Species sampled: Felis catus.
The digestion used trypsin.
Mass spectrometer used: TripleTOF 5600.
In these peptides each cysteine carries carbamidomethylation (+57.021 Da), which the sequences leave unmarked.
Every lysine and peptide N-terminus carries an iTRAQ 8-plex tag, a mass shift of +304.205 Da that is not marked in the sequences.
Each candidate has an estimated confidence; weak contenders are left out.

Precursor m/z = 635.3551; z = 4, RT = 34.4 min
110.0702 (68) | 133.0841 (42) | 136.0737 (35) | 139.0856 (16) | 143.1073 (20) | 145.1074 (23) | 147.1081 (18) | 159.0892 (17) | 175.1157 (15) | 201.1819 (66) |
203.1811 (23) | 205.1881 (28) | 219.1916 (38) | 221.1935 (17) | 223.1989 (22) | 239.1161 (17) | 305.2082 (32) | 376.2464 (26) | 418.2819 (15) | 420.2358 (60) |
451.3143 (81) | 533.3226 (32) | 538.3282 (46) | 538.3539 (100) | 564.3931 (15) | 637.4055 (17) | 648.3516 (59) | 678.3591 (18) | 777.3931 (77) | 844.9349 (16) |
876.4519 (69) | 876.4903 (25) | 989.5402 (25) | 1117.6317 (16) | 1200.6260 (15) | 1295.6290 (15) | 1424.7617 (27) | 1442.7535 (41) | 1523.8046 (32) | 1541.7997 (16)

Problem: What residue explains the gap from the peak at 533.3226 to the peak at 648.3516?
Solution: The interval measures 115.0290 and matches aspartate (D), residue mass 115.0269.

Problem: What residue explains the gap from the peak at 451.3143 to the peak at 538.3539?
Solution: The spacing comes out at 87.0396. That corresponds to serine (S), residue mass 87.0320.

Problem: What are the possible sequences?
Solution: DLDEVLQTHSVFVNVSK
Probability correct: 0.99

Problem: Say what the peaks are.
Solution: 110.0702 is immonium H, 420.2358 is b1, 451.3143 is y1, 533.3226 is b2, 538.3539 is y2, 648.3516 is b3, 678.3591 is b9++, 777.3931 is b4, 844.9349 is b12++, 876.4519 is b5, 989.5402 is b6, 1200.6260 is b8-H2O, 1442.7535 is b10, 1523.8046 is b11-H2O, 1541.7997 is b11

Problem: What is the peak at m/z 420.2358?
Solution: m/z 420.2358 is due to b1, that is, the first residue (D), charge 1+.

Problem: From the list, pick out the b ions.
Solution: b1, b2, b3, b4, b5, b6, b9, b10, b11 and b12.